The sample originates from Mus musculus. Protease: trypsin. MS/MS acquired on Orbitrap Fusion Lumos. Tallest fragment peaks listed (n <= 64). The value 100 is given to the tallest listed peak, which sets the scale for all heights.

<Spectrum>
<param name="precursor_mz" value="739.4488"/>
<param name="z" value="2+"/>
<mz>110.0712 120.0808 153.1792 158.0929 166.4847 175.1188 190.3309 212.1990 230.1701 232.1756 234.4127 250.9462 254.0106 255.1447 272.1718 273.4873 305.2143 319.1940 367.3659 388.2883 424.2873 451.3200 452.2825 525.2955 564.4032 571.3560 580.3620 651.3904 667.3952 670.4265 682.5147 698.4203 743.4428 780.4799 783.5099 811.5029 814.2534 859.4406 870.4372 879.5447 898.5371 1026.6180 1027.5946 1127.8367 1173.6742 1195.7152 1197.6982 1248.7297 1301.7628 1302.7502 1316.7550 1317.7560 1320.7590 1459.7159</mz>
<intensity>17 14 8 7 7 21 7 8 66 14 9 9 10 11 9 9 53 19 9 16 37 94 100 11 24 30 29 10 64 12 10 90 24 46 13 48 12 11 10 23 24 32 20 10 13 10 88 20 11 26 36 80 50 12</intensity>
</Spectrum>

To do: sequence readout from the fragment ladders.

The precursor has m/z 739.4488 and charge 2+, which gives a neutral mass of 1476.883 Da.

The y series goes from the C-terminus, and its starting value is water plus a proton (19.018):
y1 451.3200: +432.3022 = K(+304.21)
y2 580.3620: +129.0420 = E
y3 667.3952: +87.0332 = S
y4 780.4799: +113.0847 = L/I
y5 879.5447: +99.0648 = V
y6 1026.6180: +147.0733 = F
The whole peptide (MH+) lies 451.27 above the last y ion, matching F with the terminal +304.21

b series from the N-terminal end, starting value H+ (1.007):
b1 452.2825: +451.2752 = F with the terminal +304.21
b3 698.4203: +246.1378 = a mass that would fit F + V
b4 811.5029: +113.0826 = L/I
b5 898.5371: +87.0342 = S
(MH+ - H2O) less the final b ion: 561.34 = a mass that would fit E + K(+304.21)

Matched to (tmtpro)-FFVLSEK(tmtpro), 1476.884 Da calc. The mass differences alone cannot distinguish L from I.

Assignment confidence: 99%
Interpreted peaks: b1 at 452.2825, y1 at 451.3200, b3 at 698.4203, y3 at 667.3952, whole tag at 305.2143, b4 at 811.5029, y4 at 780.4799, a1 at 424.2873, y6 at 1026.6180, a2 at 571.3560, y2 at 580.3620, b5 at 898.5371, y5 at 879.5447, Imm-F at 120.0808, a4 at 783.5099, a3 at 670.4265